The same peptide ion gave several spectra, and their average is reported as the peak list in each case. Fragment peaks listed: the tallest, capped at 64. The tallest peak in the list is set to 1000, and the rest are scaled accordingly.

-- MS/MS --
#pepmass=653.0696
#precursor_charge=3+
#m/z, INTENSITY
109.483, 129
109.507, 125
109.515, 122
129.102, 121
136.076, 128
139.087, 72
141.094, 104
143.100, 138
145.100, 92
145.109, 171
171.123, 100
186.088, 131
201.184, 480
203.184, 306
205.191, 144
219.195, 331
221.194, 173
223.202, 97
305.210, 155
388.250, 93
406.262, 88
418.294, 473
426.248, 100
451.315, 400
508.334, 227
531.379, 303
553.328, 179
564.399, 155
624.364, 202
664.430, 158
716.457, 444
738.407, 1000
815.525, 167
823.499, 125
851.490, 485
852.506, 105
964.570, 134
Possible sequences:
#1 [iTRAQ8plex]-TFANLLVSSGVLK[iTRAQ8plex] (0.95)
Explained intensity: 38%; Backbone bonds with an ion: 8 of 12; Residues whose order the peaks leave open: V7-V11
Interpreted peaks: 305.21 (whole tag) | 406.26 (b(1)) | 451.32 (y(1)) | 553.33 (b(2)) | 564.40 (y(2)) | 624.36 (b(3)) | 738.41 (b(4)) | 823.50 (a(5)) | 851.49 (b(5)) | 852.51 (b(5) 13C) | 964.57 (b(6))

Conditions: Source organism: Arabidopsis thaliana. Peptide fragmentation: HCD.